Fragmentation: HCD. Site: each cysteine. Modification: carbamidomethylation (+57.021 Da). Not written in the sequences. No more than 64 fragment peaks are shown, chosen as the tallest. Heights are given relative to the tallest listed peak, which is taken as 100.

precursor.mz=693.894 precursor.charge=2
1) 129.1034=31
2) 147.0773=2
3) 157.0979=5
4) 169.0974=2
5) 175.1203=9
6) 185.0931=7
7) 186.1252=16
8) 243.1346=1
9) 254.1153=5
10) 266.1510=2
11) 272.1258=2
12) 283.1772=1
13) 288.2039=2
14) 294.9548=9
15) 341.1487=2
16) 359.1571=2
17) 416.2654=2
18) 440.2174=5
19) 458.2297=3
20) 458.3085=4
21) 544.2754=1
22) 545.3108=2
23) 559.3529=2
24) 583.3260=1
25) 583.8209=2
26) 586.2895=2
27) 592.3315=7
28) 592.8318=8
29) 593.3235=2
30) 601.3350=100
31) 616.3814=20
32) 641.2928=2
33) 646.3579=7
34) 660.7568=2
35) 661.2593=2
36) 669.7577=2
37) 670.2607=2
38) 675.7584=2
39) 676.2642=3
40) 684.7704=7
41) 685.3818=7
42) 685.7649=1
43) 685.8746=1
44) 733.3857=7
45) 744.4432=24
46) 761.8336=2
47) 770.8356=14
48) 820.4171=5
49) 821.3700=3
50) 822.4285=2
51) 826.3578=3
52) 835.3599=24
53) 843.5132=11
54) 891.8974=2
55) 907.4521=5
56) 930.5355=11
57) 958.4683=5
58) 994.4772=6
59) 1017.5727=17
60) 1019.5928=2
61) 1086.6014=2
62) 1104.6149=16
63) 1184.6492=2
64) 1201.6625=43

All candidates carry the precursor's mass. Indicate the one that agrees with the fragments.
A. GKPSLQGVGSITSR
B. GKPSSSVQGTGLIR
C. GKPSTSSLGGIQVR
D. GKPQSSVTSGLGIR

B fits best. Matched fragment ions of the b and y series: 7 for A, 15 for B, 7 for C and 8 for D.

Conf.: 0.99
Annotated peaks: 601.34: y12 2+, 1201.66: y12, 744.44: y7, 616.38: y6, 1017.57: y10, 1104.61: y11, 186.13: b2, 930.54: y9, 843.51: y8, 175.12: y1, 592.83: y12-NH3 2+, 685.38: parent-NH3 2+, 592.33: y12-H2O 2+, 185.09: internal PS, 157.10: internal PS-CO, 440.22: b5-NH3, 254.12: internal PSS-H2O, 458.31: y4, 458.23: internal PSSSV, 359.16: internal PSSS, 1086.60: y11-H2O, 586.29: internal PSSSVQ, 272.13: internal PSS, 1184.65: y12-NH3, 559.35: y5, 169.10: b2-NH3, 288.20: y2, 266.15: b3-NH3, 283.18: b3, 544.28: b6